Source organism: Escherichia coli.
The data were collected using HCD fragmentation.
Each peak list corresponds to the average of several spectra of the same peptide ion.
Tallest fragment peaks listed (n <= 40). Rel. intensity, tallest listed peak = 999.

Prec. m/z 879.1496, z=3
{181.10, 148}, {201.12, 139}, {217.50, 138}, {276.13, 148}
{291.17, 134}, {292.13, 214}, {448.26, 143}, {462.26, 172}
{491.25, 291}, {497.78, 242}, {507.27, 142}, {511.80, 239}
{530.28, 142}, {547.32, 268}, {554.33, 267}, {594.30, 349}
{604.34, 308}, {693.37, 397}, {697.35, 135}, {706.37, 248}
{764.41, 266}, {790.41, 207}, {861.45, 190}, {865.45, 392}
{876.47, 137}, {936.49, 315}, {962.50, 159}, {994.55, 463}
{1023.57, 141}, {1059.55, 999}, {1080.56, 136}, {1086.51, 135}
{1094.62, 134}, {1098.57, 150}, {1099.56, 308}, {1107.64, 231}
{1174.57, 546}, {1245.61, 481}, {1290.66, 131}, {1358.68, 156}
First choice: ALPDDKLQLIVAIADPTAWIAEGSK - 60%; or ALPDGK[+58.0055]LQLIVAIADPTAWIAEGSK - 30%
Fragment matches under the best match: 291.17: y3, 491.25: y5, 497.78: b9++, 530.28: y10++, 554.33: b10++, 697.35: PDDKLQ internal, 706.37: y14-H2O++, 790.41: y7, 861.45: y8, 962.50: y9, 994.55: b9, 1059.55: y10, 1107.64: b10, 1174.57: y11, 1245.61: y12, 1358.68: y13